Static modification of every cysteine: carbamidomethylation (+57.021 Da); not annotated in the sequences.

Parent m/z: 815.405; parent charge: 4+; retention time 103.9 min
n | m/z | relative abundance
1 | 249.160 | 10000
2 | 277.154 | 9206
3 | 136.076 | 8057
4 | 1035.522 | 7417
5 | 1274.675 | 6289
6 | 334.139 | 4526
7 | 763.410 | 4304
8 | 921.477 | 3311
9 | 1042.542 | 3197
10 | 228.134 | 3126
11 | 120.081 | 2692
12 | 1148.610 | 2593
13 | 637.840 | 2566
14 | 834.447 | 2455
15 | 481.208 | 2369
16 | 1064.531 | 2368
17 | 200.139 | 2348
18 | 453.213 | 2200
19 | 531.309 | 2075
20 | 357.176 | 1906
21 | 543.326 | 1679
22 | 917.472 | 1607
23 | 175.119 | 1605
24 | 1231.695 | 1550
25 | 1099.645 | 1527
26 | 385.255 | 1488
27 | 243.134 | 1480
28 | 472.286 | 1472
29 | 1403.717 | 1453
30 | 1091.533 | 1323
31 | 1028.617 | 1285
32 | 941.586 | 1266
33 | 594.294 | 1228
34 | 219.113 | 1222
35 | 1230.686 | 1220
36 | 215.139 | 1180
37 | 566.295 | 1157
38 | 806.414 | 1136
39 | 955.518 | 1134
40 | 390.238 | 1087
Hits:
  YLIEQDPAAMHASDAAAYGQLSSSHLGWIR 60%
  other 40%
Measured neutral mass: 3257.591 Da
Fragment ions:
| m/z | ion |
|---|---|
| 136.076 | Imm-Y |
| 175.119 | y1 |
| 249.160 | a2 |
| 277.154 | b2 |
| 390.238 | b3 |
| 531.309 | y4 |
| 955.518 | y8 |
| 1042.542 | y9 |
Probably co-isolated: FADFINSAGYASPIR (2+), giving b2 219.113, b3 334.139, y3 385.255, y4 472.286, b4 481.208, y5 543.326, b5 594.294, y7 763.410, y8 834.447, y9 921.477, y10 1035.522, y11 1148.610

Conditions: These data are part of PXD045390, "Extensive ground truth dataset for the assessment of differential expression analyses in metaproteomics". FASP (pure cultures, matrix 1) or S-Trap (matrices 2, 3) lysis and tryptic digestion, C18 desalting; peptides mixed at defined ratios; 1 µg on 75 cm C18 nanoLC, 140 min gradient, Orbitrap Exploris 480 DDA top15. Proteolysis was carried out with trypsin. MS2 spectra: HCD, acquired on Orbitrap Exploris 480.